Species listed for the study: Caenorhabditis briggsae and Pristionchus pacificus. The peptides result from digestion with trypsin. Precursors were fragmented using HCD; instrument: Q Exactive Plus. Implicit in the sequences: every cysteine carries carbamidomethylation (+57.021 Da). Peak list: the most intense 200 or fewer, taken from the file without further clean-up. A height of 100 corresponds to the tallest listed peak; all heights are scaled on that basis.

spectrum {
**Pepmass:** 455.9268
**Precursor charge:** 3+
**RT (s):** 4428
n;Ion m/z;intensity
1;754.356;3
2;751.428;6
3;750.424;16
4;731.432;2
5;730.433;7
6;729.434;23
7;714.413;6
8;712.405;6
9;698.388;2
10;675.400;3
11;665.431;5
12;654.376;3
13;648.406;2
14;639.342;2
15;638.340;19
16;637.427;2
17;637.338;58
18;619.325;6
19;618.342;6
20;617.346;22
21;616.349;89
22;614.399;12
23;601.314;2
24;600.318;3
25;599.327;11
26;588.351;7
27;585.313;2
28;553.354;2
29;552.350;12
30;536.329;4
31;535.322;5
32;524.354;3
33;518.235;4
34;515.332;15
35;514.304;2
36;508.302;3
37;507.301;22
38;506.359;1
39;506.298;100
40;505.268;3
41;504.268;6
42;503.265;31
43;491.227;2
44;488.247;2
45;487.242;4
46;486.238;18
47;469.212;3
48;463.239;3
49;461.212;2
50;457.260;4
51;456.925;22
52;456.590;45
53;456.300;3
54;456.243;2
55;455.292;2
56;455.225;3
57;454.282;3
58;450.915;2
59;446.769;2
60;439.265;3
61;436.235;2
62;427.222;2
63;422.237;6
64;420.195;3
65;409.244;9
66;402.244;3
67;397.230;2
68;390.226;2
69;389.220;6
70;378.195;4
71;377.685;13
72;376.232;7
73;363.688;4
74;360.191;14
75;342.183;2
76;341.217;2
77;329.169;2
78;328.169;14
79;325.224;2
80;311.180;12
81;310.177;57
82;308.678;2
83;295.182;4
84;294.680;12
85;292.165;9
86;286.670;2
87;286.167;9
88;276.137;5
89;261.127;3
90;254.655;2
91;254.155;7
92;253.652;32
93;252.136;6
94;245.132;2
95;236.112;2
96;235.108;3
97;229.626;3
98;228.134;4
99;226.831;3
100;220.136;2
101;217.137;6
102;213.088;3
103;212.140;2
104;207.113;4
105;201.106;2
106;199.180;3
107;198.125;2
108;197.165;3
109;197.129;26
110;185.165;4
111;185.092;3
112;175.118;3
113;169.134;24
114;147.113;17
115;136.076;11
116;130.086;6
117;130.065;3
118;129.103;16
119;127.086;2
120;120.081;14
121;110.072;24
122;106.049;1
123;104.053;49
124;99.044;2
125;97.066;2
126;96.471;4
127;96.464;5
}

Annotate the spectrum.
147.11	y1+
310.18	y2+
409.24	y3+
506.30	y4+
253.65	y4++
637.34	y5+
750.42	y6+
276.14	b2+
389.22	b3+
503.27	b4+
252.14	b4++
616.35	b5+
308.68	b5++
729.43	b6+
129.10	y1-H2O+
130.09	y1-NH3+
292.17	y2-H2O+
212.14	b2-CH4SO+
325.22	b3-CH4SO+
439.27	b4-CH4SO+
486.24	b4-NH3+
552.35	b5-CH4SO+
599.33	b5-NH3+
665.43	b6-CH4SO+
712.41	b6-NH3+
588.35	a5+
169.13	internal-PV-CO
197.13	internal-PV
217.14	internal-LM-CO
228.13	internal-IN
245.13	internal-LM
261.13	internal-M(ox)I
328.17	internal-MPV
341.22	internal-INI
342.18	internal-LMP
360.19	internal-PVY
104.05	imm. M
136.08	imm. Y
254.16	y4++ isotope
254.66	y4++ 2nd isotope
311.18	y2+ isotope
329.17	internal-MPV isotope
390.23	b3+ isotope
487.24	b4-NH3+ isotope
488.25	b4-NH3+ 2nd isotope
504.27	b4+ isotope
505.27	b4+ 2nd isotope
507.30	y4+ isotope
508.30	y4+ 2nd isotope
553.35	b5-CH4SO+ isotope
638.34	y5+ isotope
639.34	y5+ 2nd isotope
730.43	b6+ isotope
731.43	b6+ 2nd isotope
751.43	y6+ isotope

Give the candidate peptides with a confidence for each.
KM(ox)INILMPVYK, probability 99%

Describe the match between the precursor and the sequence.
+1.9 ppm, based on a calculated m/z of 455.9259.

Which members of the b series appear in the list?
b2, b3, b4, b5 and b6.

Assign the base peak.
You are looking at y4+ at m/z 506.298, which corresponds to the last 4 residues (PVYK), charge 1+.

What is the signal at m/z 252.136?
Ion b4++ is the peak at m/z 252.136: the first 4 residues (KMIN), charge 2+.